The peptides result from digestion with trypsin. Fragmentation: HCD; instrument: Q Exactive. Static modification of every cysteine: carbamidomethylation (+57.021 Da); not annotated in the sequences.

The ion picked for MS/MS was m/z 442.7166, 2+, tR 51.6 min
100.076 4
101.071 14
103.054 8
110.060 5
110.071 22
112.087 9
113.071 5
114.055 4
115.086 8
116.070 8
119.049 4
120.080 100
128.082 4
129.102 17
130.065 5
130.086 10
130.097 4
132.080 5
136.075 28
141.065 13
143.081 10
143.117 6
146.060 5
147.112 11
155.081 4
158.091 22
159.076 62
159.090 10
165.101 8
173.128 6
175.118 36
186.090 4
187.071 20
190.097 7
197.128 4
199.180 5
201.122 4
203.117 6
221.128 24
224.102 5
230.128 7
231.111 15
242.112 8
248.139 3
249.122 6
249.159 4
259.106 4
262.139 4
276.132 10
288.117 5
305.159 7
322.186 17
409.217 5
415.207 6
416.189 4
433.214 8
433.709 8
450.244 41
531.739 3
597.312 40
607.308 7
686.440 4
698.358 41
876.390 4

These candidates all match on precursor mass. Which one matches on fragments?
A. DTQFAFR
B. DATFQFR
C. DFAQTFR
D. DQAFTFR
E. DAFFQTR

B - DATFQFR.

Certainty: 0.98
Fragment matches: 175.118 is y1+, 322.186 is y2+, 450.244 is y3+, 597.312 is y4+, 698.358 is y5+, 187.071 is b2+, 288.117 is b3+, 158.091 is y1-NH3+, 305.159 is y2-NH3+, 433.214 is y3-NH3+, 159.076 is a2+, 433.709 is precursor-H2O++, 221.128 is int. TF-CO, 231.111 is int. TF-H2O, 248.139 is int. FQ-CO, 249.122 is int. TF, 276.132 is int. FQ, 101.071 is immonium Q, 112.087 is immonium R-NH3, 120.080 is immonium F